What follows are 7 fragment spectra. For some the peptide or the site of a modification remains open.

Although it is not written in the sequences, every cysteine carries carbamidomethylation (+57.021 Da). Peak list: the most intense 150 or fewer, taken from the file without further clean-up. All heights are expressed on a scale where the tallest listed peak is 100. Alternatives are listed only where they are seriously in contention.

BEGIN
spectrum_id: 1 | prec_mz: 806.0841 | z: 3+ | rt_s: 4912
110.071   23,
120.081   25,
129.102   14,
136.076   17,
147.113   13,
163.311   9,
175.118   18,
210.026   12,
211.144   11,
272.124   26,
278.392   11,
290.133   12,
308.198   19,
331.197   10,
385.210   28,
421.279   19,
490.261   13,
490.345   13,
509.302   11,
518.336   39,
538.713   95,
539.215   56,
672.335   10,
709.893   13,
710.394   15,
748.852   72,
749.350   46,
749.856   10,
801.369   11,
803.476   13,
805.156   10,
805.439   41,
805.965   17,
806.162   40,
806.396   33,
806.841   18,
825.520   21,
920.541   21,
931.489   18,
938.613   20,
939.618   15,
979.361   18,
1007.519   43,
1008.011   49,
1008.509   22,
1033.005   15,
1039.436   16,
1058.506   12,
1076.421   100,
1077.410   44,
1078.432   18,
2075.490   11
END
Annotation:
129.102  y1-18
147.113  y1
211.144  int LP
272.124  b3-18
290.133  b3
308.198  int LPP
331.197  y3
385.210  b4-18
421.279  int LPPL
518.336  int PPLPL
538.713  y10^2+
539.215  y10^2+ M+1
710.394  b7
748.852  y14^2+
749.350  y14^2+ M+1
749.856  y14^2+ M+2
920.541  b9
979.361  y9
1007.519  y19^2+
1076.421  y10
Plausible peptides:
  TSTLPPLPLPPLLPGDDDMDSPK - strong
Chemical formula: C108H174N24O36S; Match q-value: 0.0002; Protein match: Cyclin-dependent kinase 12 (CDK12, Q9NYV4)

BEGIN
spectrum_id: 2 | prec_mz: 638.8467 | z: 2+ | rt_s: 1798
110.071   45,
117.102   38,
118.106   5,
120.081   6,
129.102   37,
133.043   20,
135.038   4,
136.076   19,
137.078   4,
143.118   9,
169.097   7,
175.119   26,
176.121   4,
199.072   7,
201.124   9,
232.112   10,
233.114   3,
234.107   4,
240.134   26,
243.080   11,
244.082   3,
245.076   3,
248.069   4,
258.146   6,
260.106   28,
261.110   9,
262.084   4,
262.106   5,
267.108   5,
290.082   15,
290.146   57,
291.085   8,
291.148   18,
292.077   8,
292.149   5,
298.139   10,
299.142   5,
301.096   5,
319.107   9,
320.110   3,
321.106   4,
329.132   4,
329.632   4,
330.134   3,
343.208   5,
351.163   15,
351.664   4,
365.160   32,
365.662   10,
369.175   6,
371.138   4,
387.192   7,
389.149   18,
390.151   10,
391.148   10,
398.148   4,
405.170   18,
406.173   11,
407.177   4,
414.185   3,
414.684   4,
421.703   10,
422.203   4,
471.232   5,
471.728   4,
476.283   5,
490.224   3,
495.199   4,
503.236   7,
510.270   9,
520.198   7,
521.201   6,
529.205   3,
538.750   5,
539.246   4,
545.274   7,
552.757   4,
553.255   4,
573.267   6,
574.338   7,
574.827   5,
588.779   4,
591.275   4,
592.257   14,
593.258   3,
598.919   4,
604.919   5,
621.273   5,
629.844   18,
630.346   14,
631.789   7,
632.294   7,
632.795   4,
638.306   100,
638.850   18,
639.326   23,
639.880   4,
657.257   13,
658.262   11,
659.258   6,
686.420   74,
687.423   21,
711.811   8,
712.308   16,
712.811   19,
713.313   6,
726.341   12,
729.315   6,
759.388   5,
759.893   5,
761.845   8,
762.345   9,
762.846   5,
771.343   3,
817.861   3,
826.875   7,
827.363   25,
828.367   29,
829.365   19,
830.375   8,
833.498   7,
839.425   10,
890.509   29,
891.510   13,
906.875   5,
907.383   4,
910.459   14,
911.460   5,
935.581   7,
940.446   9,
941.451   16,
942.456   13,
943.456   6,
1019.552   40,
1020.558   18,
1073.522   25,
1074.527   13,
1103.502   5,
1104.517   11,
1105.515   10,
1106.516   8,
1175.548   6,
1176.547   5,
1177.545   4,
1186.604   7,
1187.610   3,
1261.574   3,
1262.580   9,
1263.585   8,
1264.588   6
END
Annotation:
120.081  Imm-F
175.119  y1
176.121  y1 M+1
240.134  b2-18
258.146  b2
369.175  b3-18
387.192  b3
476.283  y4
510.270  y9^2+
573.267  b5-18
574.338  y10^2+
591.275  b5
629.844  prec-18^2+
630.346  prec-18^2+ M+1
638.850  prec^2+
686.420  y6
687.423  y6 M+1
833.498  y7
890.509  y8
891.510  y8 M+1
1019.552  y9
1020.558  y9 M+1
Plausible peptides:
  EKEGFPITSLR - very strong
Chemical formula: C57H93N15O18; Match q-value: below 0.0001

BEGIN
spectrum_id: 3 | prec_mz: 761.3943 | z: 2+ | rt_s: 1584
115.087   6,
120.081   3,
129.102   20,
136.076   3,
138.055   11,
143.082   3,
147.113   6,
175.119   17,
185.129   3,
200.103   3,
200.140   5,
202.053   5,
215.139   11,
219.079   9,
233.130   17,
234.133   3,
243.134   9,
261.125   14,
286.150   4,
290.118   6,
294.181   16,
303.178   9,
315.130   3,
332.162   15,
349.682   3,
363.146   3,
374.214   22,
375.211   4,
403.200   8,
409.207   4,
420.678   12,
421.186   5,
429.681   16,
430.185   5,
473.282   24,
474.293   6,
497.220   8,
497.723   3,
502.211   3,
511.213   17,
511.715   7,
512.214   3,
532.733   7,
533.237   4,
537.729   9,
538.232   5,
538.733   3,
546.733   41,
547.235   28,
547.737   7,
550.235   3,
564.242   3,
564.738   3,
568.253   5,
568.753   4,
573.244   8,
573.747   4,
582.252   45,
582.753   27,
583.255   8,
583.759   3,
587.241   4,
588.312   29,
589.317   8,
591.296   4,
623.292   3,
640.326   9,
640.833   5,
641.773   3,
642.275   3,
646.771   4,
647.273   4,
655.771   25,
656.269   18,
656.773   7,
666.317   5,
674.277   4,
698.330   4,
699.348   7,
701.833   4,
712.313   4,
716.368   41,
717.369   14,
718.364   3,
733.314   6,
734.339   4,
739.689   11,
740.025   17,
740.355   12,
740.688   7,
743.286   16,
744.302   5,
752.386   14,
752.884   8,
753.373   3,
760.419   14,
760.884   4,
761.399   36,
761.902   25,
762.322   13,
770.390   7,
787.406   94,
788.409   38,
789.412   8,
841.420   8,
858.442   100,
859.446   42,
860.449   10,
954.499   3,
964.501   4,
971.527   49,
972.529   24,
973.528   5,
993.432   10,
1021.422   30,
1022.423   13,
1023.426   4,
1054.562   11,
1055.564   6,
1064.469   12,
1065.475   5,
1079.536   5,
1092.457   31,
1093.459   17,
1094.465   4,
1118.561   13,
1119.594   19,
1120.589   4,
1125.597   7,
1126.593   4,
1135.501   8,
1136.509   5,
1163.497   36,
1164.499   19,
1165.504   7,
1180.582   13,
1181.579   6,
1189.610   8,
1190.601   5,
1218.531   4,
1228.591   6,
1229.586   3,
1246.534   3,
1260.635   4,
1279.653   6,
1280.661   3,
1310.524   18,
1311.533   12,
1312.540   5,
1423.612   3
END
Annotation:
120.081  Imm-F
129.102  y1-18
147.113  y1
215.139  a2
243.134  b2
294.181  y2
409.207  y3
640.326  y11^2+
640.833  y11^2+ M+1
752.386  prec-18^2+
752.884  prec-18^2+ M+1
964.501  y8
1079.536  y9
1180.582  y10
1181.579  y10 M+1
1228.591  b11
1229.586  b11 M+1
1279.653  y11
1280.661  y11 M+1
Plausible peptides:
  EIVTDKQDALDFK - strong
Chemical formula: C67H108N16O24; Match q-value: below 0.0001; Protein match: Cyclin-dependent kinase 12 (CDK12, Q9NYV4)

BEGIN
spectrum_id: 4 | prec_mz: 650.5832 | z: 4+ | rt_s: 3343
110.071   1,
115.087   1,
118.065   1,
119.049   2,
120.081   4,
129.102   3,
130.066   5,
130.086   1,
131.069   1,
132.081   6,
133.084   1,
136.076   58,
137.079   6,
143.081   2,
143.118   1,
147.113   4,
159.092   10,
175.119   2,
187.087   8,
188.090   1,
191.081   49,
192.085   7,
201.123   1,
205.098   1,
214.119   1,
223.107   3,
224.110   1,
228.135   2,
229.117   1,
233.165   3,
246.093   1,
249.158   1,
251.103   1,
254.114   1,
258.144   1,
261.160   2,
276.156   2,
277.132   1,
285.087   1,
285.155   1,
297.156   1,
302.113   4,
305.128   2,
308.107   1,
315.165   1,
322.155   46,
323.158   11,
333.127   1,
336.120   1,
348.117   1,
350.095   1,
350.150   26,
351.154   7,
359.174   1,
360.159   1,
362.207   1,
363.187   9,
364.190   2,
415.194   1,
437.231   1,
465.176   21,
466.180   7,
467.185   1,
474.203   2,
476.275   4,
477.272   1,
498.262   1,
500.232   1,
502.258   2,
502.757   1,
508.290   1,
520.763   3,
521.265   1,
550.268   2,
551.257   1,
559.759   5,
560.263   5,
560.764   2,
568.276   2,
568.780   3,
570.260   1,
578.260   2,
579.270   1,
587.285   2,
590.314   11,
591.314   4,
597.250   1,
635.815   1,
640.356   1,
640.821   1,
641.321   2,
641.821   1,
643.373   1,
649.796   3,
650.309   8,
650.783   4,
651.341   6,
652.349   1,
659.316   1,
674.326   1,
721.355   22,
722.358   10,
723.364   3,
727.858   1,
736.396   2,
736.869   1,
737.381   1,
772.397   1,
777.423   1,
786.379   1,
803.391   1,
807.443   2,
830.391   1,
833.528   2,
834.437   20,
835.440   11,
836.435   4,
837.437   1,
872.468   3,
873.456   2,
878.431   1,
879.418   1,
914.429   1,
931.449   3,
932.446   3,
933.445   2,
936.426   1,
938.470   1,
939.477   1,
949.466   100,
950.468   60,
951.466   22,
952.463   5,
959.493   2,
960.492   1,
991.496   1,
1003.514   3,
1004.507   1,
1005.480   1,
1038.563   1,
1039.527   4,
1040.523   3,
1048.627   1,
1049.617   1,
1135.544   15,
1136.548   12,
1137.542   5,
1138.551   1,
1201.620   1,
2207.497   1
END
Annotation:
115.087  a2
129.102  y1-18
130.086  y1-17
143.081  b2
147.113  y1
214.119  b3
285.155  b4
498.262  b7
502.258  y9^2+
502.757  y9^2+ M+1
635.815  y12-18^2+
727.858  y14-18^2+
736.869  y14^2+
777.423  y7
1003.514  y9
1201.620  y11
Plausible peptides:
  AAAAAAAATMALAAPSSPTPESPTMLTK - weak

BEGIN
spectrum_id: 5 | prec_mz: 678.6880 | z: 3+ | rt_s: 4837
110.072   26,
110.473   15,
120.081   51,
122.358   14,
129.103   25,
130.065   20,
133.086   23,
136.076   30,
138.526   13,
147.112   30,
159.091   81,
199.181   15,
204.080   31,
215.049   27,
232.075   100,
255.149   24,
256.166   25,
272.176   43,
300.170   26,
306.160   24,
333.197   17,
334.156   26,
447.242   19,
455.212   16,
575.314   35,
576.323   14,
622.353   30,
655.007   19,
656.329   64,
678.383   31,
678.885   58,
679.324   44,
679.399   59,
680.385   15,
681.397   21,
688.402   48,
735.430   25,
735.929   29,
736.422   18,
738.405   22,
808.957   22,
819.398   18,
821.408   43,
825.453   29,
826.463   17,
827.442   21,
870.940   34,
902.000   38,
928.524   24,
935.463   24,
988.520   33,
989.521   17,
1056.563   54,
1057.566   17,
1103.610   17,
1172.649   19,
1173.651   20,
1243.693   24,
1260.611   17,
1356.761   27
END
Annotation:
110.072  Imm-H
120.081  Imm-F
129.103  y1-18
136.076  Imm-Y
147.112  y1
159.091  Imm-W
204.080  a2
232.075  b2
256.166  int LAA
306.160  int WF-28
334.156  int WF
447.242  int WFI
575.314  y7
576.323  y7 M+1
622.353  y13^2+
688.402  y8
735.430  y15^2+
735.929  y15^2+ M+1
808.957  y16^2+
825.453  y9
826.463  y9 M+1
902.000  y17^2+
935.463  b18-18^2+
988.520  y10
989.521  y10 M+1
1172.649  y12
1173.651  y12 M+1
1243.693  y13
1356.761  y14
Plausible peptides:
  ACWFILAAIYHLGAAGATK - strong
Chemical formula: C96H144N24O23S; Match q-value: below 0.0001; Protein match: Unconventional myosin-XVIIIa (MYO18A, Q92614)

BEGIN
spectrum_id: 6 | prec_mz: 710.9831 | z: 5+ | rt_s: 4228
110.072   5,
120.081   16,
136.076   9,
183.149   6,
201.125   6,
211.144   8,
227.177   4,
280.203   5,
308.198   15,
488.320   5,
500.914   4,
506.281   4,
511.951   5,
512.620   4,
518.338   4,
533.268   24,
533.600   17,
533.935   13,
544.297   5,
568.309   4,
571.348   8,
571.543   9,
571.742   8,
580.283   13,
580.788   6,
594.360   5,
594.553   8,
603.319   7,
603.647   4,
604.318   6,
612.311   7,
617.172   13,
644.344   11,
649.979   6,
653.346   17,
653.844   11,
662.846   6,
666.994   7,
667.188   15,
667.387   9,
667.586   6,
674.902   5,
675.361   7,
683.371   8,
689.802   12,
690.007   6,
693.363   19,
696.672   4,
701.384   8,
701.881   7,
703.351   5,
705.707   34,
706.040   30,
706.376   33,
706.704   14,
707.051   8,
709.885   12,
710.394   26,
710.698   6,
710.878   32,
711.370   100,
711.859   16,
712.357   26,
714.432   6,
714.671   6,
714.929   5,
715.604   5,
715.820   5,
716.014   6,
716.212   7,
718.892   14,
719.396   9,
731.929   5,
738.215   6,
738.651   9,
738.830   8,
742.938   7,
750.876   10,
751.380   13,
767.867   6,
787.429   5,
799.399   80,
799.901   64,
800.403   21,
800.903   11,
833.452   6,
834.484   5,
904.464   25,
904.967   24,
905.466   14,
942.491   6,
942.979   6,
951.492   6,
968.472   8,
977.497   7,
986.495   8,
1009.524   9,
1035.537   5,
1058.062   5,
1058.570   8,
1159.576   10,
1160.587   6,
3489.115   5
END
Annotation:
110.072  Imm-H
308.198  int LPP
500.914  y13^3+
511.951  b14^3+
518.338  int PPLPL
533.268  y14^3+
533.600  y14^3+ M+1
533.935  y14^3+ M+2
544.297  b15^3+
568.309  b10^2+
580.283  y10^2+
580.788  y10^2+ M+1
603.319  y16^3+
653.346  b12-18^2+
653.844  b12-18^2+ M+1
705.707  y19^3+
706.040  y19^3+ M+1
706.376  y19^3+ M+2
706.704  y19^3+ M+3
718.892  b13^2+
719.396  b13^2+ M+1
750.876  y13^2+
751.380  b6
799.399  y14^2+
799.901  y14^2+ M+1
800.403  y14^2+ M+2
800.903  y14^2+ M+3
904.464  y16^2+
904.967  y16^2+ M+1
905.466  y16^2+ M+2
1009.524  y18^2+
1058.062  y19^2+
1058.570  y19^2+ M+1
1159.576  y10
1160.587  y10 M+1
Plausible peptides:
  EKEQHVALVTSTLPPLPLPPMLPEDKEADSLR - strong
Chemical formula: C158H260N40O50S; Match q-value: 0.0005; Protein match: Cyclin-dependent kinase 13 (CDK13, Q14004)

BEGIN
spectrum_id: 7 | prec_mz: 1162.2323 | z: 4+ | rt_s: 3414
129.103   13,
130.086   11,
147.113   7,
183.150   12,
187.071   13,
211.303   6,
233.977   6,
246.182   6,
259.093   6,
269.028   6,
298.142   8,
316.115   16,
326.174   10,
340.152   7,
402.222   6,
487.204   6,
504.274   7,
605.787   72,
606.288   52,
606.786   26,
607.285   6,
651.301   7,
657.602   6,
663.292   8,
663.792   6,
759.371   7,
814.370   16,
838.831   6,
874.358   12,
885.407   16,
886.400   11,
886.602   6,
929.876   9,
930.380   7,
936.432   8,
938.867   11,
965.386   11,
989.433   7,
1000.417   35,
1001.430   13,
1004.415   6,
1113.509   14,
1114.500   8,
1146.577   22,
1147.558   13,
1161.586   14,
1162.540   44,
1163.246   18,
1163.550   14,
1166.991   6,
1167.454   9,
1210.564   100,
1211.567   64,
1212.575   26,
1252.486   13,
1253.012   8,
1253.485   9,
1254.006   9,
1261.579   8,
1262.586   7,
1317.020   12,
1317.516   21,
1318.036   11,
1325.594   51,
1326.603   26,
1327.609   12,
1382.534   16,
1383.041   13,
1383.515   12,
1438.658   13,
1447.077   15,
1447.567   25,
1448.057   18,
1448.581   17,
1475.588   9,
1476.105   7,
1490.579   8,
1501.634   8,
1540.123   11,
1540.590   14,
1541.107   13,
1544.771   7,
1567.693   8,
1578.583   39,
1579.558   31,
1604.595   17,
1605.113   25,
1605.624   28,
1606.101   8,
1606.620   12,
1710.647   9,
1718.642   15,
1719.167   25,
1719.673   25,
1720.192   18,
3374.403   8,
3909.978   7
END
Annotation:
129.103  y1-18
130.086  y1-17
147.113  y1
187.071  int EG
246.182  y2
259.093  int EE
298.142  int PAE
316.115  int EGE
326.174  int LDP
402.222  b3
487.204  int EELD
504.274  y4
605.787  y10^2+
606.288  y10^2+ M+1
606.786  y10^2+ M+2
607.285  y10^2+ M+3
651.301  y5
663.292  y11^2+
663.792  y11^2+ M+1
759.371  b6
814.370  y6
885.407  y7
936.432  y8-64
989.433  b8
1000.417  y8
1113.509  y9
1210.564  y10
1211.567  y10 M+1
1212.575  y10 M+2
1252.486  b22^2+
1317.020  b23^2+
1317.516  b23^2+ M+1
1325.594  y11
1326.603  y11 M+1
1327.609  y11 M+2
1382.534  b24^2+
1383.041  b24^2+ M+1
1438.658  y12
1447.077  b25^2+
1447.567  b25^2+ M+1
1448.057  b25^2+ M+2
1475.588  b26^2+
1567.693  y13
1578.583  b13
1604.595  b28^2+
1718.642  b30^2+
Plausible peptides:
  KWSLEDDDDDEDDPAEAEKEGNEMEGEELDPLDAYM(ox)EEVK - very strong
Chemical formula: C192H285N45O85S2; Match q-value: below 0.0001; Protein match: Probable ATP-dependent RNA helicase DDX46 (DDX46, Q7L014)

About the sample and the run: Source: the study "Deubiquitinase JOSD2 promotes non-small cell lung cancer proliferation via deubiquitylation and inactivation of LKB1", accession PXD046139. The sample analysed here came from Homo sapiens. The study asks how the deubiquitinase JOSD2 promotes non-small cell lung cancer growth, and it identifies LKB1 as a substrate whose kinase activity JOSD2 suppresses. Recorded for this sample: material: cell lysate affinity pull-down. The digestion used trypsin. Fragmentation was carried out by HCD, with Q Exactive Plus as the instrument.